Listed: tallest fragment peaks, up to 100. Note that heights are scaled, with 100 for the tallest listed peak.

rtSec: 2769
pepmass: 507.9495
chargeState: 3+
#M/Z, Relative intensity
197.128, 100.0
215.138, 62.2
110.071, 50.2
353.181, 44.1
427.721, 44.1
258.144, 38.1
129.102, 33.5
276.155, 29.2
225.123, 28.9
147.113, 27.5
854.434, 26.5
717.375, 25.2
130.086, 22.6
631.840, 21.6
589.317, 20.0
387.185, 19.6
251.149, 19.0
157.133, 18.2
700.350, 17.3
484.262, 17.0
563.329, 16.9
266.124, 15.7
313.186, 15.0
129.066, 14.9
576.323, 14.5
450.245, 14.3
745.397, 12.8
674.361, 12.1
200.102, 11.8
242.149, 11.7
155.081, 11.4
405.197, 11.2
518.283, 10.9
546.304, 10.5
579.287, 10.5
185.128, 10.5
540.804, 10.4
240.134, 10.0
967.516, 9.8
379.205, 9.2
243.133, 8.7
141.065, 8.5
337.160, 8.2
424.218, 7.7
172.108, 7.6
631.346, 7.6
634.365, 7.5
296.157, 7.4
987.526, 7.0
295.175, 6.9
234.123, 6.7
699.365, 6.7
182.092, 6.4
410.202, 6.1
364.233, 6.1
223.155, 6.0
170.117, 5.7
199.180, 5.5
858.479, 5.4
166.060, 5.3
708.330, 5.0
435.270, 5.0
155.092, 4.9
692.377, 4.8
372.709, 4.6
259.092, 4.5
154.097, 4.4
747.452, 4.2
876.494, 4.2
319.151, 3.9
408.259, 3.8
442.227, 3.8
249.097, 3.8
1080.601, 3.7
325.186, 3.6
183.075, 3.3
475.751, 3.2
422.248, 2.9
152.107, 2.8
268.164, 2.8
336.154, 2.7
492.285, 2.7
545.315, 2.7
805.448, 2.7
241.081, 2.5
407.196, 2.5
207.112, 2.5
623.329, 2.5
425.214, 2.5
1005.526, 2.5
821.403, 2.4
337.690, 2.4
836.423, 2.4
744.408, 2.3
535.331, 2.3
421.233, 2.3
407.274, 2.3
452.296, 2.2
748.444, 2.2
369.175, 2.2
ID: ELQALLHQAIEEK 99%
Molecular formula: C67H112N18O22
Monoisotopic mass: 1520.8199 Da
Precursor error: +4.5 ppm
Intensity explained: 68%
Bond coverage: 11 of 12
Source protein: mitogen-activated protein kinase kinase kinase (MAP3K5, A0A8C0M897)
Protein positions: 1257-1269
Protein's organism: Canis lupus
Observed mass: 1520.827 Da
Matched peaks: 110.071 is imm(H), 129.102 is y1-H2O, 130.086 is y1-NH3, 147.113 is y1, 157.133 is AL-CO internal, 172.108 is QA-CO internal, 185.128 is AL internal, 200.102 is QA internal, 215.138 is a2, 223.155 is LH-CO internal, 225.123 is b2-H2O, 241.081 is EE-H2O internal, 242.149 is LQ internal, 243.133 is b2, 251.149 is LH internal, 258.144 is y2-H2O, 259.092 is EE internal, 266.124 is HQ internal, 276.155 is y2, 313.186 is LQA internal, 337.160 is HQA internal, 353.181 is b3-H2O, 364.233 is LLH internal, 379.205 is LHQ internal, 387.185 is y3-H2O, 405.197 is y3, 424.218 is b4-H2O, 427.721 is y7^2, 435.270 is ALLH internal, 442.227 is b4, 450.245 is LHQA internal, 475.751 is y8-NH3^2, 484.262 is y8^2, 518.283 is y4, 540.804 is y9^2, 576.323 is y10^2, 589.317 is y5, 631.346 is y11-H2O^2, 631.840 is y11-NH3^2, 699.365 is y6-H2O, 700.350 is y6-NH3, 717.375 is y6, 805.448 is b7, 836.423 is y7-H2O, 854.434 is y7, 967.516 is y8, 987.526 is b9-NH3, 1080.601 is y9

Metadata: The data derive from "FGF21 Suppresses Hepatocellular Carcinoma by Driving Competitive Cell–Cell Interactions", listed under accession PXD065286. The biological material was derived from Canis lupus familiaris. MDCK cells with Tet-induced Scrib shRNA, biotin-switch assay, S-nitrosylated cysteines labelled with iodoTMT, anti-FLAG immunoprecipitation of ASK1, tryptic digestion, LC-MS/MS on Q Exactive. Experimental condition: strain: MDCK; material: cells; genotype: FLAG-tagged ASK1 stable expression with tetracycline-inducible Scrib shRNA; extract: biotin switch, anti-FLAG immunoprecipitation of ASK1, trypsin digest. Digestion: trypsin. Which instrument? Q Exactive.